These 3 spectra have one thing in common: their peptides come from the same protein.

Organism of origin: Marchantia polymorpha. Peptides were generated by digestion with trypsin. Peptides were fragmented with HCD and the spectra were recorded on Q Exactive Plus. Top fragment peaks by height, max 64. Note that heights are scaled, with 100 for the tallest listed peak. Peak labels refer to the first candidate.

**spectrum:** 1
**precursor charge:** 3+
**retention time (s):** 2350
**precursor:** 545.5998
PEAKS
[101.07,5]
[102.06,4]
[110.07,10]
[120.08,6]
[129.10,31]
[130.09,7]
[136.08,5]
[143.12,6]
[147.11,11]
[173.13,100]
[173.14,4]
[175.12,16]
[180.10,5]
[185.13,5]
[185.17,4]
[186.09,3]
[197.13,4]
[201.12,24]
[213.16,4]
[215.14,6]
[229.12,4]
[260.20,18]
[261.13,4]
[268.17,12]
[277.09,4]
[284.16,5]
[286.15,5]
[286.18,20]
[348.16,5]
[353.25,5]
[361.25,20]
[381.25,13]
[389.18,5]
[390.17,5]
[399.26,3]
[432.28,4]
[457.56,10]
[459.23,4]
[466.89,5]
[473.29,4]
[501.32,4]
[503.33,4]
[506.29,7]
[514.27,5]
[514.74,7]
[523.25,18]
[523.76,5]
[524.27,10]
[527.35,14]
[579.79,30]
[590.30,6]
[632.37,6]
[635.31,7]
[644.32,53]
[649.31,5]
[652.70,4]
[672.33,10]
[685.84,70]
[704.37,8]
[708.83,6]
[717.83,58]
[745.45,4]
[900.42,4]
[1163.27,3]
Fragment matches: 175.12 y1, 523.25 y8^2, 579.79 y9^2, 644.32 y10^2, 717.83 y11^2, 201.12 b2, 348.16 b3, 514.27 y4-NH3, 900.42 y7-NH3, 514.74 y8-NH3^2, 635.31 y10-H2O^2, 685.84 y11-CH4SO^2, 708.83 y11-H2O^2, 284.16 b3-CH4SO, 173.13 a2, 524.27 precursor-CH4SO^3, 261.13 int(LM[Oxidation]), 277.09 int(M[Oxidation]E), 286.15 int(ER), 390.17 int(LM[Oxidation]E), 101.07 imm. Q, 102.06 imm. E
Possible sequences:
#1 SLM[Oxidation]EIQQEEAERR, 0.99

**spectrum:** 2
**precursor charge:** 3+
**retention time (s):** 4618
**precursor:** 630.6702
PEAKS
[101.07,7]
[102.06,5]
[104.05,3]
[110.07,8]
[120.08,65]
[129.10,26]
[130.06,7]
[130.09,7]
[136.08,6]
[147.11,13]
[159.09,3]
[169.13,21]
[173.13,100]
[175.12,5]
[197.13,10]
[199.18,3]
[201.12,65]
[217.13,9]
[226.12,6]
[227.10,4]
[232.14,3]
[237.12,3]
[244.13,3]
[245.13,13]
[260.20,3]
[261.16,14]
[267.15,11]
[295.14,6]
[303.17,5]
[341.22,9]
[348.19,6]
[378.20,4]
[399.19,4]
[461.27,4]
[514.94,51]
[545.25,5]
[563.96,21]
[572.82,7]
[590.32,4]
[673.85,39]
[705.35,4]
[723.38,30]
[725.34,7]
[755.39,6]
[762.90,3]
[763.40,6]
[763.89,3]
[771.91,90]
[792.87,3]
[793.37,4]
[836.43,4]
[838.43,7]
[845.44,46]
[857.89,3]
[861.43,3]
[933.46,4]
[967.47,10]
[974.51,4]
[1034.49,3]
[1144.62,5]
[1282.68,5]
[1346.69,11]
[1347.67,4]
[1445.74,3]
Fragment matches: 147.11 y1, 261.16 y2, 461.27 y4, 590.32 y5, 705.35 y6, 861.43 y7, 974.51 y8, 1144.62 y10, 572.82 y10^2, 1346.69 y12, 673.85 y12^2, 1445.74 y13, 723.38 y13^2, 771.91 y14^2, 514.94 y14^3, 845.44 y15^2, 563.96 y15^3, 201.12 b2, 348.19 b3, 129.10 y1-H2O, 130.09 y1-NH3, 244.13 y2-NH3, 762.90 y14-H2O^2, 763.40 y14-NH3^2, 836.43 y15-H2O^2, 1282.68 b12-H2O, 173.13 a2, 169.13 int(PV-CO), 197.13 int(PV), 217.13 int(FP-CO), 245.13 int(FP), 399.19 int(PVSD), 102.06 imm. E, 120.08 imm. F
Possible sequences:
#1 TVFPVSDAVIRDESLNK, 0.99

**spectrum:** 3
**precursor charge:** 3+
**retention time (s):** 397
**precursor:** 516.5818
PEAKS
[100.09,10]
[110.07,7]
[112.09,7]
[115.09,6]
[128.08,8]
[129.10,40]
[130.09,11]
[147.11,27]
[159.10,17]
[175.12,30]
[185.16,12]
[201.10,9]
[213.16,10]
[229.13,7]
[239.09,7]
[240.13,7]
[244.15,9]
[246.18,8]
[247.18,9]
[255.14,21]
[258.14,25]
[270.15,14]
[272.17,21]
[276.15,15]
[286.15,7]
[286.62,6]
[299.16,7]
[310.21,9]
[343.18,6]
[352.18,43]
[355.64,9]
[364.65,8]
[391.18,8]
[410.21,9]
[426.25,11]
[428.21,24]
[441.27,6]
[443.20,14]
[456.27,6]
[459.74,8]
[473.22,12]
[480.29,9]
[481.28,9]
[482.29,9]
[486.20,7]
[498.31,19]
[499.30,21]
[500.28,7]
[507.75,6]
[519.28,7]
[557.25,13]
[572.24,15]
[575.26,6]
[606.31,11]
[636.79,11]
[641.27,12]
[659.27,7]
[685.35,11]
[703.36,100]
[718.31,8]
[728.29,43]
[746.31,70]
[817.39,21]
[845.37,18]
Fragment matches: 147.11 y1, 276.15 y2, 391.18 y3, 519.28 y4, 606.31 y5, 703.36 y6, 352.18 y6^2, 443.20 b4, 572.24 b5, 286.62 b5^2, 659.27 b6, 746.31 b7, 845.37 b8, 636.79 b12^2, 129.10 y1-H2O, 130.09 y1-NH3, 258.14 y2-H2O, 685.35 y6-H2O, 343.18 y6-H2O^2, 641.27 b6-H2O, 728.29 b7-H2O, 364.65 b7-H2O^2, 718.31 a7, 428.21 int(PSKD), 557.25 int(PSKDE), 112.09 imm. R-NH3
Possible sequences:
#1 RNGDESSVPSKDEK, 0.99

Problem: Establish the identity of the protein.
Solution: GYF domain-containing protein (AXG93_1962s1710, A0A176WEG7).